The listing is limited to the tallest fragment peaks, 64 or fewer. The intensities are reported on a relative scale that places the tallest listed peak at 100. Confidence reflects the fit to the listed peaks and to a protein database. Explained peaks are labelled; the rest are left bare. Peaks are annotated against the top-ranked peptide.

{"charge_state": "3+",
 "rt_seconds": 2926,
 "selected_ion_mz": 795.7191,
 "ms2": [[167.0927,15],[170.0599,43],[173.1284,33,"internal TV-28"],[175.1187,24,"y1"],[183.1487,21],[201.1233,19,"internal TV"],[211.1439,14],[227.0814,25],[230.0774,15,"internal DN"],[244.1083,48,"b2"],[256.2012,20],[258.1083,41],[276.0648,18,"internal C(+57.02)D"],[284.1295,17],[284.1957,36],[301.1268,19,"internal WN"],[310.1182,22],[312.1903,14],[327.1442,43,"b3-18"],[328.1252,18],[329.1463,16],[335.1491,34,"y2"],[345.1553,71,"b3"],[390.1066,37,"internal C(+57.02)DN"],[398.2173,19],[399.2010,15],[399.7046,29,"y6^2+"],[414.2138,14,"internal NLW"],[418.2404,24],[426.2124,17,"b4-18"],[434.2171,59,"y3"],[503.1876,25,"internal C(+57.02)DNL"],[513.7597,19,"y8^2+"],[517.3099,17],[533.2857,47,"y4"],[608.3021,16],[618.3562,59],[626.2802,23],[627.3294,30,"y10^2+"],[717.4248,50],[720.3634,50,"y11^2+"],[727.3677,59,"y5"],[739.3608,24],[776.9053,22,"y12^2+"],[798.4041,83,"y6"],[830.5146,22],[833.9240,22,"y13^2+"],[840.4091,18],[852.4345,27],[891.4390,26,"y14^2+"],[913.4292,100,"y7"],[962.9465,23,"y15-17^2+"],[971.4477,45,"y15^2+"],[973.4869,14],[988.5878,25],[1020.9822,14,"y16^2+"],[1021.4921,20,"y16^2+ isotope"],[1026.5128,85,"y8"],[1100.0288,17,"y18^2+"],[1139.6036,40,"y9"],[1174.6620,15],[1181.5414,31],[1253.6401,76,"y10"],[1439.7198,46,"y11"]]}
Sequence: WGTVC(+57.02)DNLWNLLDAH(+57.02)VVC(+57.02)R, 90%
Mods: carbamidomethylation on C5, carbamidomethylation on H15 and carbamidomethylation on C18; Molecular formula: C104H157N31O30S2; Calculated mass: 2384.1154 Da; Precursor mass error: +8.4 ppm; Matched intensity: 66%; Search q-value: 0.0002; Measured neutral mass: 2384.135 Da

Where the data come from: Digestion: trypsin. Mass spectrometer: Q Exactive. Fragmentation method: HCD.